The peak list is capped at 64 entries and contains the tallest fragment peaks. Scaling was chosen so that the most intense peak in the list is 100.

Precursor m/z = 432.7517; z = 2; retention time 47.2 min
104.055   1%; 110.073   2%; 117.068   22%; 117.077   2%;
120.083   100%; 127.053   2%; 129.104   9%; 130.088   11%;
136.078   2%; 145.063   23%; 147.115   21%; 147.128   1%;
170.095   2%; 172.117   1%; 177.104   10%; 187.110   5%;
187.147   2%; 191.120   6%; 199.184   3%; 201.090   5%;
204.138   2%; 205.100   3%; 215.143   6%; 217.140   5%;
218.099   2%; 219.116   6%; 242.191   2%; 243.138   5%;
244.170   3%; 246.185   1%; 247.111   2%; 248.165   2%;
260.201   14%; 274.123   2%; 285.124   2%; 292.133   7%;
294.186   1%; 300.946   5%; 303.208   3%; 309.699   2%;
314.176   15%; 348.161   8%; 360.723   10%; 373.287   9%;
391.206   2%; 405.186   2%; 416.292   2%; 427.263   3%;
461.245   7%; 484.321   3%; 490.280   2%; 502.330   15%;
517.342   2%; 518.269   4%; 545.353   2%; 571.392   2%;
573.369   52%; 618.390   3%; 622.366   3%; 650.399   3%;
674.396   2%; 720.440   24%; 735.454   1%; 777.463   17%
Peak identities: y1 at 147.12, y2 at 260.20, y3 at 373.29, y4 at 502.33, y5 at 573.37, y6 at 720.44, y6^2 at 360.72, y7 at 777.46, b2 at 145.06, b3 at 292.13, y1-H2O at 129.10, y1-NH3 at 130.09, y2-H2O at 242.19, y4-H2O at 484.32, b2-H2O at 127.05, b3-H2O at 274.12, a2 at 117.07, internal-GF-CO at 177.10, internal-FA-CO at 191.12, internal-AE at 201.09, internal-GF at 205.10, internal-EL-CO at 215.14, internal-FA at 219.12, internal-EL at 243.14, internal-AEL at 314.18, internal-FAE at 348.16, internal-AELI at 427.26, internal-FAEL at 461.25, imm. F at 120.08
Match: SGFAELIK
Conf.: secure
Molecular formula: C40H65N9O12 | Error: +15.7 ppm | Share of listed intensity explained: 83% | Bonds covered: 7 of 7 | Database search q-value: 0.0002 | Protein match: 3-dehydroquinate synthase (aroB, A0A1D2LLQ3) | Position in protein: 181-188 | Species: Brochothrix thermosphacta | Residues whose order the peaks leave open: none

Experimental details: The sample: material: bacterial cells; medium: meat simulation medium; time: exponential growth phase. Proteolysis was carried out with trypsin. Acquired on Q Exactive HF-X with HCD.